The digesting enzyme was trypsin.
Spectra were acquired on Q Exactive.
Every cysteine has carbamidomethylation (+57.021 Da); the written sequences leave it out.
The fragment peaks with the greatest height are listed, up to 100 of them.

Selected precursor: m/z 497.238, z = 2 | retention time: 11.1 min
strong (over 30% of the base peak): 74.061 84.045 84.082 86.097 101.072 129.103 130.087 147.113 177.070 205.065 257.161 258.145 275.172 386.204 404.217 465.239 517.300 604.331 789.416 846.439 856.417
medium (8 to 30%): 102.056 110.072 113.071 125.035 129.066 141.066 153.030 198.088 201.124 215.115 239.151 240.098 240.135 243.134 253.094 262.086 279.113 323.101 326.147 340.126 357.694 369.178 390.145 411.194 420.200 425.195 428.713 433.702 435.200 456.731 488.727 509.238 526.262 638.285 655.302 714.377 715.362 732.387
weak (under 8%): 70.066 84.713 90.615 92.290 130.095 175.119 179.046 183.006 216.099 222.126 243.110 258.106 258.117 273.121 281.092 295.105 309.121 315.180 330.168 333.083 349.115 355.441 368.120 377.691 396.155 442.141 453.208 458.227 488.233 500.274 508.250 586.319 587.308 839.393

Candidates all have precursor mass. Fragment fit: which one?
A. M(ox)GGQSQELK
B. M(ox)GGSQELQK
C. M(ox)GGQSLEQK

Answer: C, M(ox)GGQSLEQK. The b and y ions that match come to 9 for A, 9 for B and 11 for C.

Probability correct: 99%
Peak annotations: 147.113 -> y1 | 275.172 -> y2 | 404.217 -> y3 | 517.300 -> y4 | 604.331 -> y5 | 732.387 -> y6 | 789.416 -> y7 | 846.439 -> y8 | 205.065 -> b2 | 262.086 -> b3 | 390.145 -> b4 | 129.103 -> y1-H2O | 130.087 -> y1-NH3 | 257.161 -> y2-H2O | 258.145 -> y2-NH3 | 386.204 -> y3-H2O | 500.274 -> y4-NH3 | 586.319 -> y5-H2O | 587.308 -> y5-NH3 | 714.377 -> y6-H2O | 715.362 -> y6-NH3 | 357.694 -> y6-H2O++ | 141.066 -> b2-CH4SO | 198.088 -> b3-CH4SO | 326.147 -> b4-CH4SO | 526.262 -> b6-CH4SO | 177.070 -> a2 | 465.239 -> precursor-CH4SO++ | 488.233 -> precursor-H2O++ | 488.727 -> precursor-NH3++ | 201.124 -> int SL | 216.099 -> int QS | 243.110 -> int GGQ | 243.134 -> int LE | 273.121 -> int GQS | 330.168 -> int SLE | 458.227 -> int QSLE | 84.045 -> imm E-H2O | 84.082 -> imm K-NH3 | 86.097 -> imm L/I | 101.072 -> imm Q | 102.056 -> imm E